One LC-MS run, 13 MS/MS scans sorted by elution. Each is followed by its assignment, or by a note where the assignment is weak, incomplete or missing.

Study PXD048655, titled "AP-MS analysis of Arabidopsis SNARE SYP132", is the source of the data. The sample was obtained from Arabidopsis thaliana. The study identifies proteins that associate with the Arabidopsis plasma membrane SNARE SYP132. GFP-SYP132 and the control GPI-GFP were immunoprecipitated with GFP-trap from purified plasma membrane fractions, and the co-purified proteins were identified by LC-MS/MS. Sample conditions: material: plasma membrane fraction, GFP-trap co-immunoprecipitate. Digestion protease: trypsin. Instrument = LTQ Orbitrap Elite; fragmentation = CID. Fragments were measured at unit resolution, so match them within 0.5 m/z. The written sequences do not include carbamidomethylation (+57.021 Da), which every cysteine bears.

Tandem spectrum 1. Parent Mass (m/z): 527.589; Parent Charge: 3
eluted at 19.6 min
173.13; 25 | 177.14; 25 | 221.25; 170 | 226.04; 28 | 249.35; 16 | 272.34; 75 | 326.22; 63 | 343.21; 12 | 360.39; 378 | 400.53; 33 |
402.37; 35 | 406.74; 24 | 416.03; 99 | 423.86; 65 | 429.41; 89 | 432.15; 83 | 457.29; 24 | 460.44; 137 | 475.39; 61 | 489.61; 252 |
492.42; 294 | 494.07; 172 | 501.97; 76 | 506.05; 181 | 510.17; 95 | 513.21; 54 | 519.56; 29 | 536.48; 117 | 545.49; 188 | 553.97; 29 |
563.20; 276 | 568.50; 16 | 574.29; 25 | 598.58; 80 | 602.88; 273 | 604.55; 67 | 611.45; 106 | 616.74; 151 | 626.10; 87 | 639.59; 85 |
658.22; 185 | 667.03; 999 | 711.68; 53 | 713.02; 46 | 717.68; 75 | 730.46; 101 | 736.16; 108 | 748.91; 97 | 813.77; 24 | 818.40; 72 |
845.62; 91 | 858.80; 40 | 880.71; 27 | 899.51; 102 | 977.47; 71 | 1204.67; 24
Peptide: TFKDDKELEN[+0.9840]GQR
How sure: 0.98
Other contenders: none
Annotated peaks:
667.03 → y11²⁺
360.39 → y3
492.42 → b4
489.61 → b8²⁺
545.49 → y9²⁺
494.07 → y12³⁺
221.25 → a2
536.48 → y9-H2O²⁺
611.45 → b10²⁺
639.59 → b11²⁺
977.47 → b8
553.97 → b9²⁺
457.29 → y4-H2O
1204.67 → y10

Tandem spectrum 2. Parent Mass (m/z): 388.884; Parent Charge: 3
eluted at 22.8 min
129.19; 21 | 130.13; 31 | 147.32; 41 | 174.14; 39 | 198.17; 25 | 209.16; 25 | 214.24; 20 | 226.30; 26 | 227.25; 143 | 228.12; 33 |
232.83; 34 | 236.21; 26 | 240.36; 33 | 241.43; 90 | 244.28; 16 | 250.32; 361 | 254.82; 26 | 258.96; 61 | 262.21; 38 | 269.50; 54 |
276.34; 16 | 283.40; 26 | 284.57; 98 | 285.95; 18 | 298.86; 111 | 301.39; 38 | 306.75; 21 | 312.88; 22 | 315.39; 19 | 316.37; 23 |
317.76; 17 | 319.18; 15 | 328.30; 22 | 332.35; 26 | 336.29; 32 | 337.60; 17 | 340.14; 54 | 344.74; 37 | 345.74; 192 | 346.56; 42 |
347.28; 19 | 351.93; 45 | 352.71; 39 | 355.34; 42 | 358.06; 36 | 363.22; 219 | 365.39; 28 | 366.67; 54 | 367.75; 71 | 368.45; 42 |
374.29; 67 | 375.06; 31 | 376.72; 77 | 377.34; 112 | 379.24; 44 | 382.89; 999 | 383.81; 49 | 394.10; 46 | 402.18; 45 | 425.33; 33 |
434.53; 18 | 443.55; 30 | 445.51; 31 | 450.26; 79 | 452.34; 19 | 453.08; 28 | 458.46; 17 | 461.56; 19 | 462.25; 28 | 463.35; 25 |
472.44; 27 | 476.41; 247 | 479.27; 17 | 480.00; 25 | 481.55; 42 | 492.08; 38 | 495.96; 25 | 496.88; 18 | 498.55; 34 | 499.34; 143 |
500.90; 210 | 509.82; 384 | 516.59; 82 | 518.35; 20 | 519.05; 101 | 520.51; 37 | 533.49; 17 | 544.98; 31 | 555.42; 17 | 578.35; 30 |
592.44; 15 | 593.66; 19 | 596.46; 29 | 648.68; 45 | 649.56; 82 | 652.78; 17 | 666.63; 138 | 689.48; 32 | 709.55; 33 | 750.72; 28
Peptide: RKVDW[+3.9949]LTDK
How sure: 0.90
Other contenders: none
Annotated peaks:
509.82 → b8²⁺
250.32 → b4²⁺
476.41 → y4
363.22 → y3
500.90 → b8-H2O²⁺
499.34 → b4
666.63 → y5
241.43 → b4-H2O²⁺
262.21 → y2
689.48 → b5

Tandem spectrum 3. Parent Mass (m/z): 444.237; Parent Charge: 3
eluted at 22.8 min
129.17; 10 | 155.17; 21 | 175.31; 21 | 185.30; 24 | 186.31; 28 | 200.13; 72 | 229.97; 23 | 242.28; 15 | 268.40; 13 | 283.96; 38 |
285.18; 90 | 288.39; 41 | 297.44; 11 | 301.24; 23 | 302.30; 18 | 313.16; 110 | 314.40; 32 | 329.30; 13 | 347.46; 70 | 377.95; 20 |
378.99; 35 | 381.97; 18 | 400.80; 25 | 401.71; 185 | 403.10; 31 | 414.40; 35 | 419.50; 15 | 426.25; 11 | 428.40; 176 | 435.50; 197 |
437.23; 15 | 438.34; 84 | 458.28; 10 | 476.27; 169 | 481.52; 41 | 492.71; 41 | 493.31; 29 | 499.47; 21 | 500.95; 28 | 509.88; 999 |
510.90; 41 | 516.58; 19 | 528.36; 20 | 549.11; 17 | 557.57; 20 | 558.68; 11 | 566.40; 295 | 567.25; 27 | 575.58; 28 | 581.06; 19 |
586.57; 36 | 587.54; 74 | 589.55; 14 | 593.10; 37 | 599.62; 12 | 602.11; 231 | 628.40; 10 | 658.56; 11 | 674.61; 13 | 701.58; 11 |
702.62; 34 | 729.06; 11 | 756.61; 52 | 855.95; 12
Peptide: GAALGEKEVEATR
How sure: 0.99
Other contenders: none
Annotated peaks:
509.88 → y9²⁺
566.40 → y10²⁺
602.11 → y11²⁺
401.71 → y11³⁺
428.40 → b9²⁺
476.27 → y4
313.16 → b4
285.18 → a4
438.34 → prec-H2O³⁺
200.13 → b3
492.71 → b10²⁺
528.36 → b11²⁺

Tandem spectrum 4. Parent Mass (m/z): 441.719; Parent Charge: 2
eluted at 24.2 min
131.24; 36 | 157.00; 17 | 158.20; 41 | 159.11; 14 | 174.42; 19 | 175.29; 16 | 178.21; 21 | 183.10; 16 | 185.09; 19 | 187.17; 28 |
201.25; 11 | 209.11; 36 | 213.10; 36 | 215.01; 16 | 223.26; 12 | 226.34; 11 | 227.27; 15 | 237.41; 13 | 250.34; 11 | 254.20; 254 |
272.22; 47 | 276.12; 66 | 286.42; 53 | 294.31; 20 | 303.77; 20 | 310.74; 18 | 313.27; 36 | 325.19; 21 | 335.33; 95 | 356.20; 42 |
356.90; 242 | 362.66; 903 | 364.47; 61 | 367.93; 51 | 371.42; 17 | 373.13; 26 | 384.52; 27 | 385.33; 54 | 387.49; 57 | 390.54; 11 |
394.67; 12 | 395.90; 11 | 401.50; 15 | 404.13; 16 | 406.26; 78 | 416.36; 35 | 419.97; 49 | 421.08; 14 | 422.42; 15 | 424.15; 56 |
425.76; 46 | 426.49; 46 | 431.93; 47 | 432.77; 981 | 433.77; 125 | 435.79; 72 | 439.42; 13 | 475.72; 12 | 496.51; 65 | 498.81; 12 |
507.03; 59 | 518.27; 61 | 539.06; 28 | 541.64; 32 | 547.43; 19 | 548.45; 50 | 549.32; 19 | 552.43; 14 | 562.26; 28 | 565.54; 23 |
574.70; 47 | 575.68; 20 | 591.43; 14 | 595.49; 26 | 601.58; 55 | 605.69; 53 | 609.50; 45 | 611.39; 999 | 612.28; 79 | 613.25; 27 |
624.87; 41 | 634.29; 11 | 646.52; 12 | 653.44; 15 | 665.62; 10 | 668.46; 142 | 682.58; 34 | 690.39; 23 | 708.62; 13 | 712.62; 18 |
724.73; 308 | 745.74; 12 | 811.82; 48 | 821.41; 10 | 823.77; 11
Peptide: ASLN[+0.9840]GYTR
How sure: 0.99
Other contenders: none
Annotated peaks:
611.39 → y5
432.77 → prec-H2O²⁺
362.66 → y6²⁺
724.73 → y6
254.20 → b3-H2O
612.28 → y5 13C
496.51 → y4
387.49 → b4
426.49 → b5-H2O
131.24 → a2

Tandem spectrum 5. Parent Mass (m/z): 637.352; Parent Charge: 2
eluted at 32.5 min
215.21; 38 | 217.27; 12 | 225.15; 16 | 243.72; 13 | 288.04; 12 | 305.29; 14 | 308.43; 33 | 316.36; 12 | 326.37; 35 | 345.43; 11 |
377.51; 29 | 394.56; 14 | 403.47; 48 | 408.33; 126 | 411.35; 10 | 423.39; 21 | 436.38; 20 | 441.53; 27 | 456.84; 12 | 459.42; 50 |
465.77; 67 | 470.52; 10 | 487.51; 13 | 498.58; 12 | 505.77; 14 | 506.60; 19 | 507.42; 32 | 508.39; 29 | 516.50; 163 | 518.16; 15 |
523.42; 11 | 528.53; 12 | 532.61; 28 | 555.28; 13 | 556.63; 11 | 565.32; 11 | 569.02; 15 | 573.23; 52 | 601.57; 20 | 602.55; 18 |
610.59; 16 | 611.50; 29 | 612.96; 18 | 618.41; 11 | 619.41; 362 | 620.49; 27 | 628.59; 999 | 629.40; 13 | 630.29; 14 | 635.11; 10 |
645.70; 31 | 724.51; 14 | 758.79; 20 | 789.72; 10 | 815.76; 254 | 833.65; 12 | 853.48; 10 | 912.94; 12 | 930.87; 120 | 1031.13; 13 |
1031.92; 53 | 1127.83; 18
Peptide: ELTN[+0.9840]GILEAGKK
How sure: 0.99
Other contenders: none
Annotated peaks:
628.59 → prec-H2O²⁺
815.76 → y8
516.50 → b5
408.33 → y8²⁺
930.87 → y9
1031.92 → y10
573.23 → y11²⁺
459.42 → b4
403.47 → y4
326.37 → b3-H2O
645.70 → y6
611.50 → b6-H2O
532.61 → y5
441.53 → b4-H2O
758.79 → y7
601.57 → a6

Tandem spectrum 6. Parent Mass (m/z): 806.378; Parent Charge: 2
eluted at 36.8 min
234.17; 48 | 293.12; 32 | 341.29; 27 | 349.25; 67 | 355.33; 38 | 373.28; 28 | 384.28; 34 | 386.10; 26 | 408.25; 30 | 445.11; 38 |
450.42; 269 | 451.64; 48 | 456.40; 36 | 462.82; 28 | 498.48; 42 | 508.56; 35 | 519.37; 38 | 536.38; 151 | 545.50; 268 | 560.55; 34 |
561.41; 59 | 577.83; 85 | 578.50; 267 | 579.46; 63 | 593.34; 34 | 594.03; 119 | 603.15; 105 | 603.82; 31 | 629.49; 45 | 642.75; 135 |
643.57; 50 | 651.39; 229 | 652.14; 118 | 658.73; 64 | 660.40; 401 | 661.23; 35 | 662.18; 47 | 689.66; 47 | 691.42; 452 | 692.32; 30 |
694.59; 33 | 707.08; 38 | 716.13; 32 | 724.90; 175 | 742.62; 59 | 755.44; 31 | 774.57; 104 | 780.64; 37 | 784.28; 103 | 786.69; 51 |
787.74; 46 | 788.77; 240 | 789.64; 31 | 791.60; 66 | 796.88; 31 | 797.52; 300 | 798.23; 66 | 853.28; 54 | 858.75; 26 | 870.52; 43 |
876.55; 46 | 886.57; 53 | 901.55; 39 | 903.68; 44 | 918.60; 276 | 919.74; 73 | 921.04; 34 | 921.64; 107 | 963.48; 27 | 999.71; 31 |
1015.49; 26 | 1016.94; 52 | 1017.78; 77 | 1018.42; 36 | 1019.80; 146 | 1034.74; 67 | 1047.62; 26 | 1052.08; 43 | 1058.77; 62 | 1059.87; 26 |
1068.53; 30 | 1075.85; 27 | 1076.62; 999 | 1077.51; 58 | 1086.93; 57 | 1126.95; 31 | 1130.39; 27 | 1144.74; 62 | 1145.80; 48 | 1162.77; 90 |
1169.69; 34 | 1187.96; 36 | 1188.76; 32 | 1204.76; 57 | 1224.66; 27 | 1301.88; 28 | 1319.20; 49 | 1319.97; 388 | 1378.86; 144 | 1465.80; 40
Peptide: YEN[+0.9840]QGTNLLQTDSK
How sure: 0.95
Other contenders: YENQ[+0.9840]GTNLLQTDSK 0.05
Annotated peaks for the leading candidate:
1076.62 → y10
691.42 → y6
660.40 → y12²⁺
1319.97 → y12
797.52 → prec-H2O²⁺
918.60 → y8
450.42 → y4
578.50 → y5
724.90 → y13²⁺
536.38 → b4
1019.80 → y9
1378.86 → b12
594.03 → y11-H2O²⁺
921.64 → b8
603.15 → y11²⁺
1162.77 → b10
919.74 → y8 13C
349.25 → y3
1034.74 → b9
579.46 → y5 13C
1058.77 → y10-H2O
1144.74 → b10-H2O
561.41 → y5-NH3
1077.51 → y10 13C
1204.76 → y11
786.69 → y7-H2O
903.68 → b8-H2O
1465.80 → b13
519.37 → b4-NH3
560.55 → y5-H2O
593.34 → b5
694.59 → b6
408.25 → b3
692.32 → y6 13C
1301.88 → y12-H2O
1059.87 → y10-H2O 13C

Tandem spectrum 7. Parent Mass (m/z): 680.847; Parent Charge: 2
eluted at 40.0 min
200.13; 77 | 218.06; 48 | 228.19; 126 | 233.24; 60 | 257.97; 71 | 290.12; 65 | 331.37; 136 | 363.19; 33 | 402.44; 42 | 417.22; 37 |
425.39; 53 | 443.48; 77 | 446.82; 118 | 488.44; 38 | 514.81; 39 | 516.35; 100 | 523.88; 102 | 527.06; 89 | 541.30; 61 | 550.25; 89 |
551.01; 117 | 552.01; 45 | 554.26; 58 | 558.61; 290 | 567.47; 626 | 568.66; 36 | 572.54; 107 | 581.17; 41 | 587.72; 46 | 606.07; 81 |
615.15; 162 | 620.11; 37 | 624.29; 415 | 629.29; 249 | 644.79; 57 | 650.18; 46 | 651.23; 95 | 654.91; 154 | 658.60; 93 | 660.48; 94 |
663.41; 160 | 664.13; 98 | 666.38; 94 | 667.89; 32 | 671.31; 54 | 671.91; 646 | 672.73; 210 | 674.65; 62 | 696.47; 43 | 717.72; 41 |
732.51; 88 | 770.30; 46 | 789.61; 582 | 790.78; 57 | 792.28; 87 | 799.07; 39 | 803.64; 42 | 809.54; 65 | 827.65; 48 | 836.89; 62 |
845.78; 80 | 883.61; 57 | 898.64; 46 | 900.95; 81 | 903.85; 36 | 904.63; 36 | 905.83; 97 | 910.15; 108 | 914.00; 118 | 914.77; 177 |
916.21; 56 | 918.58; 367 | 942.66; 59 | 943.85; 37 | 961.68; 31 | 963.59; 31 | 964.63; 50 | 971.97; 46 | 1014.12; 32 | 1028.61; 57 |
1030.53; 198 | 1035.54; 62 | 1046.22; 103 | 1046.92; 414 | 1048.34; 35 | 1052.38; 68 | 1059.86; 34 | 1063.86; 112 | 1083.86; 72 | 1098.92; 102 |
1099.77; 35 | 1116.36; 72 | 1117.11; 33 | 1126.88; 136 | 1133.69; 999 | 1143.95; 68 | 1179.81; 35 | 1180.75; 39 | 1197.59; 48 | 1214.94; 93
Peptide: NLSQQ[+0.9840]CLNALAK
How sure: 0.99
Other contenders: none
Annotated peaks:
1133.69 → y10
671.91 → prec-H2O²⁺
567.47 → y10²⁺
789.61 → y7
624.29 → y11²⁺
1046.92 → y9
918.58 → y8
629.29 → y6
1030.53 → b9
331.37 → y3
228.19 → b2
572.54 → b5
523.88 → y9²⁺
516.35 → y5
1214.94 → b11
732.51 → b6
443.48 → b4
942.66 → b8-NH3
554.26 → b5-H2O
790.78 → y7 13C
425.39 → b4-H2O
1197.59 → b11-NH3
402.44 → y4
943.85 → b8-NH3 13C

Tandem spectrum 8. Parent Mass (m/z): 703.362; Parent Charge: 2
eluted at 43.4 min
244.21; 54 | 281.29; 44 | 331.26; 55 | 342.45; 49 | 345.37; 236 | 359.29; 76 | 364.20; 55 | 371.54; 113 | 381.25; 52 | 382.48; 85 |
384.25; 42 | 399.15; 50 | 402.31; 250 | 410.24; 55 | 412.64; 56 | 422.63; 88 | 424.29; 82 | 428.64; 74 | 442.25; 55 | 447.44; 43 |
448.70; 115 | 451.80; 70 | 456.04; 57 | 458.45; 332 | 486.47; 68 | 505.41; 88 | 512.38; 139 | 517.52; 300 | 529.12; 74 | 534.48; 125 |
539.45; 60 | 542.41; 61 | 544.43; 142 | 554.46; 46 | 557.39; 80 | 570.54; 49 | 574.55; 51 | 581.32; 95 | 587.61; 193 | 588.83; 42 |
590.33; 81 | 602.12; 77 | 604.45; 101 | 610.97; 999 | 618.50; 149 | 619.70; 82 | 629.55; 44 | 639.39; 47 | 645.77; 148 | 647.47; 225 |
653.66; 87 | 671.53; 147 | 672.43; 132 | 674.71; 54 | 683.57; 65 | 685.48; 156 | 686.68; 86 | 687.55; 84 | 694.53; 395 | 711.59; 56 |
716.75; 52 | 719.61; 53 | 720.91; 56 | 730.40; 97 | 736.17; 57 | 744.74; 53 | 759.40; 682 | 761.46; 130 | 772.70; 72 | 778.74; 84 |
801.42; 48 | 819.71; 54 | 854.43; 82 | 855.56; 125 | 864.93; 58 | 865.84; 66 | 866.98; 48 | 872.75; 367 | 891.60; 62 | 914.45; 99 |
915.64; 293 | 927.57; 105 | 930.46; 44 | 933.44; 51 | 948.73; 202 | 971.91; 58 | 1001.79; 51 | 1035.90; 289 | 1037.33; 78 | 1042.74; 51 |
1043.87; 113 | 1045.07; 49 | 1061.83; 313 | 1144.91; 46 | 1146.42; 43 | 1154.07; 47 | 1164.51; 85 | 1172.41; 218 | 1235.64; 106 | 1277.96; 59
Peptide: not identified

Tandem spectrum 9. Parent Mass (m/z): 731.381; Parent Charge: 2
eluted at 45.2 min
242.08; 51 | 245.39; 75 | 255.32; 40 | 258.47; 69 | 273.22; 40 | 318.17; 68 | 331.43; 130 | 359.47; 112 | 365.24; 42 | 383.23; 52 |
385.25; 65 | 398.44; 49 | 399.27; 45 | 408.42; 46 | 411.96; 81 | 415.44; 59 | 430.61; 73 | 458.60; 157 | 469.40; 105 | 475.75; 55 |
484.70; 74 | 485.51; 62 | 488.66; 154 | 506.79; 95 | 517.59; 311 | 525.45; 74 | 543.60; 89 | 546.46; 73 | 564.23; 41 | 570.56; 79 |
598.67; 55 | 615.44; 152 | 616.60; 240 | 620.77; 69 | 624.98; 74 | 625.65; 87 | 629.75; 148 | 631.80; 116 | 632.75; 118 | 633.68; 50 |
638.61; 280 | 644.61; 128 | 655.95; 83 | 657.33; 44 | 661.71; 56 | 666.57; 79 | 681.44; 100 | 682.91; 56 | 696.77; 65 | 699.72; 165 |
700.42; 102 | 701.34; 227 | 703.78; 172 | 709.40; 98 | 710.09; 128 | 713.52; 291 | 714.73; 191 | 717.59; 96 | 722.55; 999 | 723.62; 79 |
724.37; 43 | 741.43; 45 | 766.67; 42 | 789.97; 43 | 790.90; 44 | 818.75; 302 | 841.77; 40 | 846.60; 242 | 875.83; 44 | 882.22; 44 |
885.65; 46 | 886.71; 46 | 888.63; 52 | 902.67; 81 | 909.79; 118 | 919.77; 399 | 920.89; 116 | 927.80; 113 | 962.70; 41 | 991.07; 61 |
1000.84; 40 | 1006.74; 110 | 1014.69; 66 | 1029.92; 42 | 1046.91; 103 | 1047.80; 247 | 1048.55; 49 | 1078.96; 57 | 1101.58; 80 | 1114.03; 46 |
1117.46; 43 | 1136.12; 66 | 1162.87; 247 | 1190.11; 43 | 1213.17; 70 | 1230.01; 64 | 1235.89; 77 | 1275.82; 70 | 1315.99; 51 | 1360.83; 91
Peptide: SVLN[+0.9840]GATDSVSVVGR
How sure: 0.95
Other contenders: none
Annotated peaks:
722.55 → prec-H2O²⁺
919.77 → y9
517.59 → y5
818.75 → y8
638.61 → y13²⁺
1047.80 → y11
1162.87 → y12
846.60 → b9
616.60 → y6
703.78 → y7
629.75 → y13-H2O²⁺
331.43 → y3
644.61 → b7
920.89 → y9 13C
927.80 → b10-H2O
543.60 → b6
902.67 → y9-NH3
525.45 → b6-H2O
430.61 → y4
1275.82 → y13
1014.69 → b11-H2O
415.44 → b4
598.67 → y6-H2O
398.44 → b4-NH3

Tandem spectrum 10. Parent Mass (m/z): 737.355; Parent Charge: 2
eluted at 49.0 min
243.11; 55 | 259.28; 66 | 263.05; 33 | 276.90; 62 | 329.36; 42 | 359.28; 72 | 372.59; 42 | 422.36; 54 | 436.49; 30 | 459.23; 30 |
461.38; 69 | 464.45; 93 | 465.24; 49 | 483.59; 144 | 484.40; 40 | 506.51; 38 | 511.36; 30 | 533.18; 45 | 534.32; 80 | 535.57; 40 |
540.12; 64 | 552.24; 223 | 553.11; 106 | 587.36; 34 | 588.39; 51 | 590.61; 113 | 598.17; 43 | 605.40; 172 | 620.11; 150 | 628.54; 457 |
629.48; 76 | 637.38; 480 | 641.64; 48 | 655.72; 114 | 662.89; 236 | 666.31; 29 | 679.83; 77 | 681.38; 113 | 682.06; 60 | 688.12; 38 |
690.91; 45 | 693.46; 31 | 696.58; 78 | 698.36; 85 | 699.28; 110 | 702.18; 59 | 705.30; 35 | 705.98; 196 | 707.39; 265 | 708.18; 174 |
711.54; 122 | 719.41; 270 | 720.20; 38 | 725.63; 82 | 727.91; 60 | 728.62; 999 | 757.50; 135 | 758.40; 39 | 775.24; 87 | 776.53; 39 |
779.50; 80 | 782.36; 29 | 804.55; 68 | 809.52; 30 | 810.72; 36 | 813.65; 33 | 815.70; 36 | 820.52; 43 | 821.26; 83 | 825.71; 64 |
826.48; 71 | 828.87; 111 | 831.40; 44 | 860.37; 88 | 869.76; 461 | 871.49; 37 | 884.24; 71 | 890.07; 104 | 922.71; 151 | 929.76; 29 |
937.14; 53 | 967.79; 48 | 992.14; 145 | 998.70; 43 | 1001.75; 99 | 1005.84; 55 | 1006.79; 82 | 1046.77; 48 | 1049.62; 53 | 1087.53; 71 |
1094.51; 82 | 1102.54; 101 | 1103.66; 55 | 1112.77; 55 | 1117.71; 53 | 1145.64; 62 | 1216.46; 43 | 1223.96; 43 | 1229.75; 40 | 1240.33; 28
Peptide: SIQM[+15.9949]EGLFW[+3.9949]GASK
How sure: 0.90
Other contenders: none
Annotated peaks:
728.62 → prec-H2O²⁺
637.38 → y11²⁺
869.76 → y8
628.54 → y11-H2O²⁺
552.24 → y5
605.40 → b5
922.71 → b8
757.50 → b7-H2O
681.38 → y6-H2O
699.28 → y6
553.11 → y5 13C
775.24 → b7
1094.51 → b9-H2O
534.32 → y5-H2O
1145.64 → y10
1112.77 → b9
588.39 → b5-NH3
998.70 → y9
329.36 → b3
587.36 → b5-H2O
459.23 → b4-NH3

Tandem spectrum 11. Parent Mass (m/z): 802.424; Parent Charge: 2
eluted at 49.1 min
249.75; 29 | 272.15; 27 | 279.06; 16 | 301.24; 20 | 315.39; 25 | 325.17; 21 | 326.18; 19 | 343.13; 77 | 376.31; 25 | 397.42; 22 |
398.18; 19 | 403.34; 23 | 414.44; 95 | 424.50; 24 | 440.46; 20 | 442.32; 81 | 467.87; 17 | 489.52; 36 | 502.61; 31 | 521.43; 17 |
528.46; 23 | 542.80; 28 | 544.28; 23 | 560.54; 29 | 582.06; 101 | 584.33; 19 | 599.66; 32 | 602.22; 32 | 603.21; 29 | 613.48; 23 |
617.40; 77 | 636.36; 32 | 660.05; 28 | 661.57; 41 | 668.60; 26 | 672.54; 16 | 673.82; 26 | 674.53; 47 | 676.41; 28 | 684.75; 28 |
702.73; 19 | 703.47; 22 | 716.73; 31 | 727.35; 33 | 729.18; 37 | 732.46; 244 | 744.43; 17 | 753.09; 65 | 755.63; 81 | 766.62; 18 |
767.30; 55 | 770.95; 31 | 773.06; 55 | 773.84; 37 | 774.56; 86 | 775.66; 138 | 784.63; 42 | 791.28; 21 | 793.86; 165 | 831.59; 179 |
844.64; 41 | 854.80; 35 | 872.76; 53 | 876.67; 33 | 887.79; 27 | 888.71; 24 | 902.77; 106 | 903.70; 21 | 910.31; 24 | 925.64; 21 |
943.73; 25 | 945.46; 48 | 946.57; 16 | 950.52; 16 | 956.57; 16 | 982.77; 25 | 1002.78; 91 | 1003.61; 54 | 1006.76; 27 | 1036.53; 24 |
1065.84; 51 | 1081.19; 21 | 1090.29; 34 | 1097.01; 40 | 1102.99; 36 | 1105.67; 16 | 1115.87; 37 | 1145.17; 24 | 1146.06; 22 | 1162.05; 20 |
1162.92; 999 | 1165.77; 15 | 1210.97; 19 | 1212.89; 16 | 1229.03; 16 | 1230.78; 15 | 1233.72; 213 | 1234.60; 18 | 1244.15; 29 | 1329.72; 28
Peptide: VN[+0.9840]GVAPYAVATAINSR
How sure: 0.95
Other contenders: none
Annotated peaks:
1162.92 → y11
732.46 → y7
1233.72 → y12
831.59 → y8
793.86 → prec-H2O²⁺
902.77 → y9
582.06 → y11²⁺
414.44 → a5
442.32 → b5
755.63 → b8-H2O
872.76 → b9
1065.84 → y10
674.53 → a7
661.57 → y6
1115.87 → b12
489.52 → y4
560.54 → y5
272.15 → b3
376.31 → y3
943.73 → b10
424.50 → b5-H2O
925.64 → b10-H2O
903.70 → y9 13C
1234.60 → y12 13C

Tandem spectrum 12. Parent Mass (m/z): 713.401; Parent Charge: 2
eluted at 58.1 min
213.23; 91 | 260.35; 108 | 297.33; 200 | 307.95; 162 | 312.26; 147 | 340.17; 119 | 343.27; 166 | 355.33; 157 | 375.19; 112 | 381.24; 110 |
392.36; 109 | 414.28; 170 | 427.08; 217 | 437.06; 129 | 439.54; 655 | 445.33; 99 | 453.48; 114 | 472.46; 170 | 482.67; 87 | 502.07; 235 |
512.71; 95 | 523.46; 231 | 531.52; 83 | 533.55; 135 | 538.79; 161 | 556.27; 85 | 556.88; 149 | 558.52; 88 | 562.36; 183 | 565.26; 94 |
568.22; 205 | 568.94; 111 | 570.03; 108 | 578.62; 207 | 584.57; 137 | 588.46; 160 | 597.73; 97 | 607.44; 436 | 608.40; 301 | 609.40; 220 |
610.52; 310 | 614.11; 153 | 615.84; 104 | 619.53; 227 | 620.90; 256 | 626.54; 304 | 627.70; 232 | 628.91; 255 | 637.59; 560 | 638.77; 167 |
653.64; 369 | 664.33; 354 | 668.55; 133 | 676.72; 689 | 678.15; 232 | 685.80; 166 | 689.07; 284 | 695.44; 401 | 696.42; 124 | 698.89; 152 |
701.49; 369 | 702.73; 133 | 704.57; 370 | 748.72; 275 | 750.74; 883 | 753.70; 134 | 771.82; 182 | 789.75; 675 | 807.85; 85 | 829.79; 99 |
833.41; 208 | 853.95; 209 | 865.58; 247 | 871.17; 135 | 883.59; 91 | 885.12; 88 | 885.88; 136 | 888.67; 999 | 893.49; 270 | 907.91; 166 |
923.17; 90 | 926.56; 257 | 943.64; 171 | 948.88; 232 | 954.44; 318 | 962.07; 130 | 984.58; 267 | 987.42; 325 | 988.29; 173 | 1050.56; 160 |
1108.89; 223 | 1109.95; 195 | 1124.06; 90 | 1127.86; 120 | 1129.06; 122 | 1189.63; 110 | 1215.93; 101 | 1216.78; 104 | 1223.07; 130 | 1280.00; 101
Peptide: PLEVVVLNDSGGVK
How sure: 0.99
Other contenders: none
Annotated peaks:
888.67 → y9
750.74 → b7
676.72 → y7
789.75 → y8
439.54 → b4
637.59 → b6
704.57 → prec-H2O²⁺
619.53 → b6-H2O
562.36 → y6
638.77 → b6 13C
1280.00 → b13
1215.93 → y12

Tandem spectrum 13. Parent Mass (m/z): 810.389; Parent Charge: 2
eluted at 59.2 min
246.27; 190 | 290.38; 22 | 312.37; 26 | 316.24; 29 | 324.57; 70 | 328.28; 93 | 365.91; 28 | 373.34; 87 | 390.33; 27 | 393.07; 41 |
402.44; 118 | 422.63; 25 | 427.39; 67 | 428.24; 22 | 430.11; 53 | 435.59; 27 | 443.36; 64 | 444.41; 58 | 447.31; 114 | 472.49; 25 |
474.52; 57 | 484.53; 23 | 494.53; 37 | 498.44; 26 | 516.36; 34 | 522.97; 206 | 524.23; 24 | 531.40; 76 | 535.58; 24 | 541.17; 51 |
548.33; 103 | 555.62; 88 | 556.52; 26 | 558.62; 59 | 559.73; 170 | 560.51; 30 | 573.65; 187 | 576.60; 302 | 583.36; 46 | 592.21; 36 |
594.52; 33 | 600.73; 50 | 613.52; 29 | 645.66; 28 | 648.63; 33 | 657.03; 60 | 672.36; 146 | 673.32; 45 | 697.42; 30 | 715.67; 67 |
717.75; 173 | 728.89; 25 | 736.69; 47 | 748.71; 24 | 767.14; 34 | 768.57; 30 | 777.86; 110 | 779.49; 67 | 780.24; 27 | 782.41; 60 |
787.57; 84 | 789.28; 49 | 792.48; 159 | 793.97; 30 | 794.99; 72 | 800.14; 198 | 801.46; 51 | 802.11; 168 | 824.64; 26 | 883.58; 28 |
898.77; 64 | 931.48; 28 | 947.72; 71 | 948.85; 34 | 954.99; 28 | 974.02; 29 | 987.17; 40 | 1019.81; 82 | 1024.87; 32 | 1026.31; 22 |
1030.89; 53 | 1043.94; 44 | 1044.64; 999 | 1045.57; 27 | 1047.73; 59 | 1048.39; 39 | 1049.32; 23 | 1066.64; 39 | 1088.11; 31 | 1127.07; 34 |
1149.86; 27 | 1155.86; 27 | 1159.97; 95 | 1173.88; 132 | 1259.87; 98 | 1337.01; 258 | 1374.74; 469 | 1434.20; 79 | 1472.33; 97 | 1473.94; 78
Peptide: WPYEPFQVPDDVK
How sure: 0.99
Other contenders: none
Annotated peaks:
1044.64 → y9
1374.74 → b11
576.60 → b4
1337.01 → y11
522.97 → y9²⁺
246.27 → y2
573.65 → y5
717.75 → y12²⁺
792.48 → a6
672.36 → y6
1173.88 → y10
447.31 → b3
548.33 → a4
1259.87 → b10
1473.94 → b12
947.72 → y8
1047.73 → b8
948.85 → y8 13C
931.48 → b7-NH3
1045.57 → y9 13C